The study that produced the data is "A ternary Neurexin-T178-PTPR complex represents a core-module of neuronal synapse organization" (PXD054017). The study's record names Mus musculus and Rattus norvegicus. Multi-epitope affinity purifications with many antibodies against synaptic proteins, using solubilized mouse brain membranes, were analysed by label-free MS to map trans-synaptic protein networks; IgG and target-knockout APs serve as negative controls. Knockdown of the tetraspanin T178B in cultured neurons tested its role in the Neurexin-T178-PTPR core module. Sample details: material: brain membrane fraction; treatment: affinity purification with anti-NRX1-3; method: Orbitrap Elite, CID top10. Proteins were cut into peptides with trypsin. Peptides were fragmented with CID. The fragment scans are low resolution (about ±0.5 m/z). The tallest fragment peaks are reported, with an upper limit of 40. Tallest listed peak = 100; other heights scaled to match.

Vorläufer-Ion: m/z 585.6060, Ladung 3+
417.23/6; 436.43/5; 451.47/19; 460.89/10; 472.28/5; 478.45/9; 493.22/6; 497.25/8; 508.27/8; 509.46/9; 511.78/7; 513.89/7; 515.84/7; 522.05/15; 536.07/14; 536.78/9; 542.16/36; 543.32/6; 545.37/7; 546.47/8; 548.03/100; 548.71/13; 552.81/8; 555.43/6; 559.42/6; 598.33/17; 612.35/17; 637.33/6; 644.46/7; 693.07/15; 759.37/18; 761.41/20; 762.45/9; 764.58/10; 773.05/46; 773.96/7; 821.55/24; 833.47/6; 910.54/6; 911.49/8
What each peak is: 497.25 -> y4 | 598.33 -> y5 | 761.41 -> y6 | 511.78 -> y8^2+ | 693.07 -> y11^2+ | 773.05 -> y12^2+ | 821.55 -> y13^2+ | 548.03 -> y13^3+ | 472.28 -> b4 | 542.16 -> y13-H2O^3+ | 762.45 -> y6 isotope
Plausible peptides:
- LPC[Carbamidomethyl]TFNSC[Propionamide]YTVNHK (likely)
Measured neutral mass: 1753.796 Da